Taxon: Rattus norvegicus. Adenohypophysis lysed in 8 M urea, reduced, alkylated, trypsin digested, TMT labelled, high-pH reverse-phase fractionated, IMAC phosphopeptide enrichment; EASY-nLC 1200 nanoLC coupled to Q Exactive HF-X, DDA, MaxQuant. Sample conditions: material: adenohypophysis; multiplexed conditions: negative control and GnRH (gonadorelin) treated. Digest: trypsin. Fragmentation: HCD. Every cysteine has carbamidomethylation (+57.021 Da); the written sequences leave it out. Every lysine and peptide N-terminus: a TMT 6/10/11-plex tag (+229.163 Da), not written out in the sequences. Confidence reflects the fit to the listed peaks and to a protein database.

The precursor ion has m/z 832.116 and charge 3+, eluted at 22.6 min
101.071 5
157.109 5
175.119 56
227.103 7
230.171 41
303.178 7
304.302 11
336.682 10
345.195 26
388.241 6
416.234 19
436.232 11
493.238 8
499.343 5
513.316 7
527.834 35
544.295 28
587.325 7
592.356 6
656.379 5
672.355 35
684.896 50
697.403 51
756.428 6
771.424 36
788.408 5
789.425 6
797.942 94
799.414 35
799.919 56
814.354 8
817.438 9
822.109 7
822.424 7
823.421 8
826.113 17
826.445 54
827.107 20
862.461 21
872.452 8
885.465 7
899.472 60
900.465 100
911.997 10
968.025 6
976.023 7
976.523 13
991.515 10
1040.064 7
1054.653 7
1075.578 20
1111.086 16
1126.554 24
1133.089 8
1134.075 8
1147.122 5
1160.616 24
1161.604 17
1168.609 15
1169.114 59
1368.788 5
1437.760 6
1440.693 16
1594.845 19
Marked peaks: y1 +R 175.119, y5 513.316, y7 +PS 697.403, y8 +K 1054.653, y8^2 527.834, y9^2 +E 592.356, y10^2 +Q 656.379, y11 +G 1368.788, y11^2 684.896, y13^2 +PE 797.942, y14^2 +E 862.461, y15^2 +V 911.997, y16^2 +Q 976.023, y17^2 +Q 1040.064, b1 +D 345.195, b2 +A 416.234, b3 +Q 544.295, b4 +Q 672.355, b5 +V 771.424, b6 +E 900.465, b8 +PE 1126.554, b11 +GQE 1440.693, b12^2 +K 899.472, b14^2 +PS 991.515, b16^2 +PA 1075.578, b17^2 +A 1111.086, b18^2 +V 1160.616, y1-H2O 157.109, y13-NH3^2 789.425, a2 388.241, parent-H2O^3 826.113, parent-NH3^3 826.445, int. EP 227.103, imm(Q) 101.071, cleaved tag 230.171, y16^2+i 976.523
Possible peptides:
1) DAQQVEPEGQEKPSPAAVR	very high, 99%
Mods: only the fixed ones; Formula: C101[13C]8H178N28[15N]2O36; Calculated mass: 2493.3229 Da; Intensity explained: 71%; Protein: Proline-rich coiled-coil 2C (Prrc2c, A0ABK0LXS5); Precursor neutral mass: 2493.326 Da; Stretches of unproven order: P7-E8, P13-S14, P15-A16